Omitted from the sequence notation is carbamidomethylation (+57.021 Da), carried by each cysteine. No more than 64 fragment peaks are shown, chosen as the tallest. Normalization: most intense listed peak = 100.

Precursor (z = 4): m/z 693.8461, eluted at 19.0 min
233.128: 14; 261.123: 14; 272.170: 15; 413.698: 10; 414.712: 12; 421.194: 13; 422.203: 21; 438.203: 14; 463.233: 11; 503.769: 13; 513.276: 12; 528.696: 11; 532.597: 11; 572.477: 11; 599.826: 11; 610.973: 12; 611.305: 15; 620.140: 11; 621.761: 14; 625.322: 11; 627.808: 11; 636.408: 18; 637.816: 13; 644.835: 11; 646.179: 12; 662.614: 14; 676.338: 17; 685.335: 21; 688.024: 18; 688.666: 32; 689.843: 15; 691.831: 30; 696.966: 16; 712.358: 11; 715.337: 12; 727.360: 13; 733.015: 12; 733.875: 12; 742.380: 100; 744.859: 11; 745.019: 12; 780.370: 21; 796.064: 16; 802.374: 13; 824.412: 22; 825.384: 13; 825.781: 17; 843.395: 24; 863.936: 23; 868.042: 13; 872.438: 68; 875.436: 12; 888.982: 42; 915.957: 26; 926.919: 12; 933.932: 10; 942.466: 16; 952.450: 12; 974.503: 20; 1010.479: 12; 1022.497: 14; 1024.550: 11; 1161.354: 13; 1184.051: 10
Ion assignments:
  1024.550 y10
  742.380 y14^2
  872.438 y16^2 +PY
  915.957 y17^2 +S
  610.973 y17^3
  685.335 b7
  843.395 b9 +SA
  422.203 b9^2
  942.466 b10 +V
  1010.479 b20^2
  503.769 y10-H2O^2
  733.875 y14-NH3^2
  863.936 y16-NH3^2
  825.384 b9-H2O
  611.305 y17^3 13C
Likeliest peptide: SSK[GG]GGPGSAVSPYPTFNPSSDVAALHK
P(correct): 90%
Also possible: none in contention
PTMs: a diglycine remnant of ubiquitin on K3 | Molecular formula: C121H186N34O41 | Explained intensity: 35% | Protein: Annexin A1 (ANXA1, P04083) | Protein positions: 27-53 | Taxon: Homo sapiens | Measured neutral mass: 2771.355 Da | Order not shown by the fragments: S1-G7, S8-A9, P12-Y13, P14-N17, P18-S20, D21-K27

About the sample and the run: Species of origin: Homo sapiens. The study develops proteome birthdating, which barcodes proteins by their time of synthesis with NeuCode isotopic lysine labels, to measure turnover and the age distribution of ubiquitinated proteins in human cells. These two runs are vehicle (DMSO) treated replicates. Sample details: treatment: vehicle (DMSO). Proteolysis was carried out with trypsin. Fragment spectra were generated by HCD and measured on Orbitrap Fusion Lumos.